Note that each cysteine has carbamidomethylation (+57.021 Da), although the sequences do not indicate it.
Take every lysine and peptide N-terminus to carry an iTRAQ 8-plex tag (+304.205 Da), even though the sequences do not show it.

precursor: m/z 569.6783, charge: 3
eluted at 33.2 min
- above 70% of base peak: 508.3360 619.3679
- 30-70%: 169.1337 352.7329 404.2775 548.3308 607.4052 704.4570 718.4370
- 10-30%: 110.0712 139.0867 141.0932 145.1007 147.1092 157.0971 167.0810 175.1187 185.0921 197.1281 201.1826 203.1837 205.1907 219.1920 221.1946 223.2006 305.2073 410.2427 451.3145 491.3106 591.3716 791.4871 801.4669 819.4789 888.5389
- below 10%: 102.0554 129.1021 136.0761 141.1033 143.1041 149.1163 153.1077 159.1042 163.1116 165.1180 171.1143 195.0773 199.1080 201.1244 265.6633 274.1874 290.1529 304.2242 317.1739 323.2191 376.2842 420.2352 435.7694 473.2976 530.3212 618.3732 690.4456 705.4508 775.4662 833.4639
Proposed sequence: VSGAVTPSPVGK
Posterior probability: 0.99
Other possibilities: none found
Formula: C62[13C]14H131N19[15N]2O22; Error: -3.3 ppm; Bond coverage: 11 of 11; Neutral mass: 1706.013 Da; Residues the ladder does not order: none
Annotated peaks: VG-CO internal 129.10, VG internal 157.10, PS-H2O internal 167.08, PV-CO internal 169.13, PS internal 185.09, PV internal 197.13, TP internal 199.11, y4++ 352.73, a1 376.28, b1 404.28, y6-H2O++ 435.77, y1 451.31, b2-H2O 473.30, b2 491.31, y2 508.34, b3-H2O 530.32, b3 548.33, a4 591.37, y3 607.41, b4 619.37, y4 704.46, b5 718.44, y5 791.49, b6-H2O 801.47, b6 819.48, y6 888.54

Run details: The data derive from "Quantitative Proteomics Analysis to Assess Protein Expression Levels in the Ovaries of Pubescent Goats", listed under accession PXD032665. Organism(s): Capra hircus. Experimental condition: strain: Anhui white goat; material: ovary; itraq mix: prepubertal and pubertal ovaries. Protein digestion was performed with trypsin. Measured on Q Exactive HF.